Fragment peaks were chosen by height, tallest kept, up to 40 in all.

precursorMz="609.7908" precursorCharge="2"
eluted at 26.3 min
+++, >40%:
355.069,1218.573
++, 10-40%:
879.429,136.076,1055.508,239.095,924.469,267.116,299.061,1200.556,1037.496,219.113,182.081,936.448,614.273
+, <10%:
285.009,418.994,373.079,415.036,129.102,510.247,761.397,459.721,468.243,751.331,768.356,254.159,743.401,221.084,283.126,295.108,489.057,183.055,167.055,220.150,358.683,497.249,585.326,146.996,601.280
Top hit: YMYRHKGTY
Probability: 99%
Modified residues: none
Chemical formula: C56H79N15O14S
Error: +1.5 ppm
Backbone bonds with an ion: 8 of 8
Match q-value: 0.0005
Source protein: Glycophorin-C (GYPC, P04921)
Protein positions: 83-91
Protein's organism: Homo sapiens
Precursor neutral mass: 1217.567 Da
Order taken from the database: none
Peak identities:
1218.573	p
879.429	b_6
136.076	immonium Y
1055.508	y_8
924.469	y_7
267.116	a_2
1037.496	b_8
182.081	y_1
936.448	b_7
614.273	b_4
510.247	b_8-18^2+
761.397	y_6
459.721	b_7-18^2+
468.243	y_4
751.331	b_5
743.401	y_6-18
283.126	y_2
295.108	b_2
585.326	int YRHK
601.280	p-17^2+

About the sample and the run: Source species: Homo sapiens. Sample details: extract: MHC class I immunoprecipitated peptides. Enzyme field: none; sample not digested. Recorded on orbitrap.